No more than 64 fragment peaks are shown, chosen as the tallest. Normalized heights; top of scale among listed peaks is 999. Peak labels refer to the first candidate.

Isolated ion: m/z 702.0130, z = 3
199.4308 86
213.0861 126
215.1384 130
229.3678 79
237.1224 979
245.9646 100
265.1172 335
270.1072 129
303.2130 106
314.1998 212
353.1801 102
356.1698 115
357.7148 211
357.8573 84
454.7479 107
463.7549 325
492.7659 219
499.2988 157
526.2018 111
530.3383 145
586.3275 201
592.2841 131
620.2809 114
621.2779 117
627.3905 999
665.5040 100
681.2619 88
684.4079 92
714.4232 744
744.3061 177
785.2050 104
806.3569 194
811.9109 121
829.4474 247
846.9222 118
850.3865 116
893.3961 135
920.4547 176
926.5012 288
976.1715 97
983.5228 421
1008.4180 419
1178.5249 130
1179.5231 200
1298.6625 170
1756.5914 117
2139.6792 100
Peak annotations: 303.21 y2, 530.34 y4, 627.39 y5, 314.20 y5++, 714.42 y6, 357.71 y6++, 829.45 y7, 926.50 y8, 463.75 y8++, 983.52 y9, 1298.66 y12, 846.92 y15++, 920.45 y16++, 265.12 b2, 620.28 b5, 806.36 b6, 893.40 b7, 1008.42 b8, 1178.52 b10, 454.75 y8-H2O++, 237.12 a2, 592.28 a5, 213.09 PD internal, 270.11 GPD internal, 356.17 FAH internal, 526.20 HWSD internal
Sequences that fit: {"TYFAHWSDLGPDSPQVRK": "99%"}
Modified residues: none | Chemical formula: C96H138N26O28 | Bonds covered: 13 of 17 | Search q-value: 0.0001 | Organism: Sparus aurata

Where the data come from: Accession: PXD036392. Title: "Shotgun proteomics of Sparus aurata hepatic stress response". The sample derives from Sparus aurata. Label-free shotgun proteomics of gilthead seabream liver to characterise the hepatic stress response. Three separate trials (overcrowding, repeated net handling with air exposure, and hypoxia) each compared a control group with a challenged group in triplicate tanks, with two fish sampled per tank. Sample details: material: liver; trial: overcrowding; time: 54 days. The protease used was trypsin. Measurements were performed with Q Exactive as the instrument.